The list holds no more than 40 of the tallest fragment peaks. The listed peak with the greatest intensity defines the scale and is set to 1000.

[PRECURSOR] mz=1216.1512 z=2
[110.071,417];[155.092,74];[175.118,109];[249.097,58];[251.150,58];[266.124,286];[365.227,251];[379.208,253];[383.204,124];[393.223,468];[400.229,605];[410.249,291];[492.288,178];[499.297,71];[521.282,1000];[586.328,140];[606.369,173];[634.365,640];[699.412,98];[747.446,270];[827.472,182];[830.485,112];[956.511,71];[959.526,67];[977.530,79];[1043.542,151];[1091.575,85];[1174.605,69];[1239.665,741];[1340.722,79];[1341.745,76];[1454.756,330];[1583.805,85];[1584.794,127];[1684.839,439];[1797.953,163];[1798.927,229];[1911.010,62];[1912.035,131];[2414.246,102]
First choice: AAIHQILTENTPVSEQLSVPQR (99%)
Mods: none | Chemical formula: C105H175N31O35 | Calculated mass: 2430.2867 Da | Error: +0.5 ppm | Intensity explained: 86% | Bond coverage: 16 of 21 | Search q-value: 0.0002 | Precursor neutral mass: 2430.288 Da
Fragment ions:
mz,ion
110.071,imm. H
175.118,y1
251.150,int IH
266.124,int HQ
365.227,a4
379.208,int IHQ
383.204,y3-NH3
393.223,b4
400.229,y3
492.288,int IHQI
499.297,y4
521.282,b5
586.328,y5
606.369,a6
634.365,b6
699.412,y6
747.446,b7
827.472,y7
830.485,b8-H2O
956.511,y8
959.526,b9-H2O
977.530,b9
1043.542,y9
1091.575,b10
1174.605,b11-H2O
1239.665,y11
1340.722,y12
1454.756,y13
1583.805,y14
1684.839,y15
1911.010,y17

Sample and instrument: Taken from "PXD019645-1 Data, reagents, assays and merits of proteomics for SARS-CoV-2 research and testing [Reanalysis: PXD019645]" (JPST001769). Proteins were digested with trypsin. The mass spectrometer used for acquisition was Orbitrap Fusion Lumos.